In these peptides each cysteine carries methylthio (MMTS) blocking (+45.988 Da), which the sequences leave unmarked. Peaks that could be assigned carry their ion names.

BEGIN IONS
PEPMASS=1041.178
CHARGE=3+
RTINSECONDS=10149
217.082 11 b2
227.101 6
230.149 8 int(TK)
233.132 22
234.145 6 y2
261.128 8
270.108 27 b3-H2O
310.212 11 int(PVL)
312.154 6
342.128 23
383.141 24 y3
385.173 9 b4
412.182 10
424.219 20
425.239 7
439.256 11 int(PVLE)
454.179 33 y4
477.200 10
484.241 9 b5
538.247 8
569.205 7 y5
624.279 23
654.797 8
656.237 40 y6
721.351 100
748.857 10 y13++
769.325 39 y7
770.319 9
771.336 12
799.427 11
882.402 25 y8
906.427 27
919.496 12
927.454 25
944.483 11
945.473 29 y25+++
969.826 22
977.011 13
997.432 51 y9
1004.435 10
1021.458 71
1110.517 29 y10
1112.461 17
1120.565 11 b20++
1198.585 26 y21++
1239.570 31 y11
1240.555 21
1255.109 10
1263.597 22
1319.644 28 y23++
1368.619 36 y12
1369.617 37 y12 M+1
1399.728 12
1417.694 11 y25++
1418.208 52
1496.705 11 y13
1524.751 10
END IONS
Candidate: DTAPVLEGLKEEEITKEEIDILSDACSK (secure)
Elemental formula: C132H221N31O51S2
Calculated mass: 3120.5094 Da
Share of listed intensity explained: 48%
Backbone bonds with an ion: 17 of 27
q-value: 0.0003
From protein: Mitochondrial proton/calcium exchanger protein (LETM1, O95202)
Species: Homo sapiens
Measured neutral mass: 3120.512 Da

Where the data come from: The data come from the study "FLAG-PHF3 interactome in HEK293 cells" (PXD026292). Species of origin: Homo sapiens. Sample details: strain: HEK293T; material: cells (anti-FLAG immunoprecipitate); treatment: empty vector control; time: 48 h after transfection; extract: glycine eluate, trypsin digest. Enzymatic digestion was performed using trypsin. Spectra were acquired by HCD fragmentation; the instrument was Q Exactive.